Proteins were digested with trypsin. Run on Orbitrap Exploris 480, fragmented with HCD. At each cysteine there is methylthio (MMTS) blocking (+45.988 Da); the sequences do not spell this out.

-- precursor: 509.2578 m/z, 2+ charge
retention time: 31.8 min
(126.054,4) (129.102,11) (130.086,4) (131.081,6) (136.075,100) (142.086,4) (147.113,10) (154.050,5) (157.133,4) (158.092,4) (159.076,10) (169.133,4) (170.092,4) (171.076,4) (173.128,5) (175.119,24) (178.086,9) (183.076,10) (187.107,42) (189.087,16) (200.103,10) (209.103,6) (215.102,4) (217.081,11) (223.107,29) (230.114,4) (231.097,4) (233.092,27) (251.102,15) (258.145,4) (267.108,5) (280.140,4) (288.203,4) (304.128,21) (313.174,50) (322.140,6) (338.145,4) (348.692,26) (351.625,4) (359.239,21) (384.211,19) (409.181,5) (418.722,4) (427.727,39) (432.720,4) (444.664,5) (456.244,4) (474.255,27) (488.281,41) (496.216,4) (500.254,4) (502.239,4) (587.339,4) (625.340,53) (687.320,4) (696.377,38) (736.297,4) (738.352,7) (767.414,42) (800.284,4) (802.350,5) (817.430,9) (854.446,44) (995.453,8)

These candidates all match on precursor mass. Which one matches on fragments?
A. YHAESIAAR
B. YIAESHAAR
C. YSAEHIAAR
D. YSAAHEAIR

The answer is D. The matched b and y ions number 3 for A, 3 for B, 9 for C and 14 for D.

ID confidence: very strong, 99%
Peak assignments:
int SA-CO: 131.08
Imm-Y: 136.08
y1-NH3: 158.09
int SA: 159.08
y1: 175.12
int AH: 209.10
a2: 223.11
int SAA: 230.11
b2-H2O: 233.09
b2: 251.10
int HE: 267.11
int AAH: 280.14
y2: 288.20
b3-H2O: 304.13
y5++: 313.17
b3: 322.14
int AHE: 338.15
y6++: 348.69
y3: 359.24
y7++: 384.21
int AAHE: 409.18
y8-H2O++: 418.72
y8++: 427.73
y4: 488.28
prec-H2O++: 500.25
y5: 625.34
y6: 696.38
y7: 767.41
y8: 854.45